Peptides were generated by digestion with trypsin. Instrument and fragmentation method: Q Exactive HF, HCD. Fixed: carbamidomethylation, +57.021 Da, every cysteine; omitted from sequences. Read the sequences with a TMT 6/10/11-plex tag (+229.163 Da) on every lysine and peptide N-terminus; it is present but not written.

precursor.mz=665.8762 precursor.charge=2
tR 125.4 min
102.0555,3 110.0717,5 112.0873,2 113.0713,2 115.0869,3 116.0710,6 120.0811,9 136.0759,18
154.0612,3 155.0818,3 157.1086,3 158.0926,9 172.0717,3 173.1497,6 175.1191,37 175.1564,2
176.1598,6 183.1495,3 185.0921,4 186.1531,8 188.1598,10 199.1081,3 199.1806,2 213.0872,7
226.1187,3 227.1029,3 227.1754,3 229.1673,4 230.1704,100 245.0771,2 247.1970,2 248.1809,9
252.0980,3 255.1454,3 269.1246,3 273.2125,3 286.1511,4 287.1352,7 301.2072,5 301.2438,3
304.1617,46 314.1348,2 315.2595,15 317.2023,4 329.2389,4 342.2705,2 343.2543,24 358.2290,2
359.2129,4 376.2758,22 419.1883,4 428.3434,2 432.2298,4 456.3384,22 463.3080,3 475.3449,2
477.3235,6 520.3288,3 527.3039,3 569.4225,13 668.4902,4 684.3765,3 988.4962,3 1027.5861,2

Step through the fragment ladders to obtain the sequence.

With m/z 665.8762 and charge 2+, the precursor has a neutral mass of 1329.738 Da.

y series (read from the C-terminus; start 19.018, water plus a proton):
y1 175.1191: +156.1013 = R
y2 304.1617: +129.0426 = E
y3 419.1883: +115.0266 = D
y 988.4962: +569.3079 = a stretch of undetermined residues
From the end of the y ladder to the whole peptide (MH+): 342.25 = L/I with the terminal +229.16

b ladder as read from the N-terminus, with a proton (1.007) as the base:
b1 343.2543: +342.2470 = L/I with the terminal +229.16
b2 456.3384: +113.0841 = L/I
b3 569.4225: +113.0841 = L/I
b4 668.4902: +99.0677 = V
b 1027.5861: +359.0959 = a stretch of undetermined residues
Last b ion to MH+ minus water: 285.15 = possibly E + R, or V + W (order not shown)

Given the precursor mass, the b ion at 668.4902 and the y ion at 419.1883 break bonds that are 244.07 apart: possibly D + E, or M(+15.99) + P (order not shown)

Reading, N- to C-terminus: LLLV<244.07>DER (unresolved stretches are given as masses). L = Leu or Ile.

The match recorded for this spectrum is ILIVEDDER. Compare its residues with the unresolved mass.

Gap 244.07 -> ED (244.070)
Its calculated mass is 1329.734 Da, and the precursor gives 1329.738.

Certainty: 0.99
Matched peaks:
- 230.1704: whole tag
- 304.1617: y2
- 175.1191: y1
- 343.2543: b1
- 456.3384: b2
- 315.2595: a1
- 569.4225: b3
- 158.0926: y1-NH3
- 287.1352: y2-NH3
- 419.1883: y3
- 286.1511: y2-H2O
- 668.4902: b4
- 988.4962: y8
- 102.0555: imm. E
- 157.1086: y1-H2O
- 112.0873: imm. R-NH3
- 1027.5861: b7
- 428.3434: a2